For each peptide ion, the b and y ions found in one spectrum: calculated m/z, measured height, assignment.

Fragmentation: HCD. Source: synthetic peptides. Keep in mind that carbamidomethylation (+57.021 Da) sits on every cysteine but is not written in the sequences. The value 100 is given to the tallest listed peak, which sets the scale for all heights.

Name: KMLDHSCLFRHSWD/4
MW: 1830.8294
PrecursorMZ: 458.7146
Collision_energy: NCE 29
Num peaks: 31
134.045 100 y1
260.143 3 b2
313.160 14 b5(2+)
320.124 17 y2
356.676 6 b6(2+)
373.227 3 b3
403.182 2 y9(3+)
407.156 3 y3
430.214 4 b10(3+)
448.868 15 y10(3+)
475.901 28 b11(3+)
480.738 4 y7(2+)
487.211 7 y11(3+)
488.254 18 b4
493.233 27 b8(2+)
504.911 38 b12(3+)
524.905 26 y12(3+)
544.215 3 y4
560.753 8 y8(2+)
566.938 8 b13(3+)
568.585 62 y13(3+)
604.269 34 y9(2+)
625.313 9 b5
644.818 6 b10(2+)
672.799 13 y10(2+)
700.316 6 y5
713.348 11 b11(2+)
730.312 19 y11(2+)
756.864 11 b12(2+)
786.854 14 y12(2+)
847.385 5 y6

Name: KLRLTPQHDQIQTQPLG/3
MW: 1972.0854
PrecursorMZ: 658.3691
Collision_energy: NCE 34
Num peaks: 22
189.123 14 y2
286.176 100 y3
355.240 1 b6(2+)
398.287 2 b3
414.235 1 y4
419.269 1 b7(2+)
487.798 5 b8(2+)
511.371 2 b4
515.282 7 y5
545.312 21 b9(2+)
609.341 56 b10(2+)
612.419 10 b5
665.883 46 b11(2+)
729.912 40 b12(2+)
780.436 17 b13(2+)
788.410 2 y14(2+)
837.531 6 b7
844.466 33 b14(2+)
974.589 3 b8
1089.616 5 b9
1217.675 1 b10
1330.759 1 b11

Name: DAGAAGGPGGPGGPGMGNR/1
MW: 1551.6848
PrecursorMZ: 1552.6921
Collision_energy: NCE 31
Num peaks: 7
175.119 9 y1
842.394 11 y9
922.401 6 b13
1053.489 9 y12
1167.532 6 y14
1309.607 6 y16
1437.665 100 y18

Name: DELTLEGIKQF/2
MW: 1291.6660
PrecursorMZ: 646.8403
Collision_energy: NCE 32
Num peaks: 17
166.086 18 y1
245.077 100 b2
294.145 13 y2
358.161 22 b3
422.240 40 y3
459.209 21 b4
535.324 3 y4
572.293 2 b5
592.345 19 y5
701.335 2 b6
721.388 19 y6
758.357 6 b7
834.472 17 y7
871.441 2 b8
935.520 20 y8
1048.604 5 y9
1127.594 3 b10

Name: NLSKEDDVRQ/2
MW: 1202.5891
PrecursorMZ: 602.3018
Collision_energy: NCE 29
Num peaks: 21
147.076 5 y1
228.134 46 b2
303.178 7 y2
315.166 11 b3
402.246 100 y3
443.261 3 b4
445.222 18 y7(2+)
488.738 81 y8(2+)
517.273 12 y4
529.267 14 b9(2+)
545.280 23 y9(2+)
572.304 7 b5
632.300 19 y5
687.331 5 b6
761.342 50 y6
802.358 41 b7
889.437 26 y7
901.426 1 b8
976.469 69 y8
1057.527 1 b9
1089.553 1 y9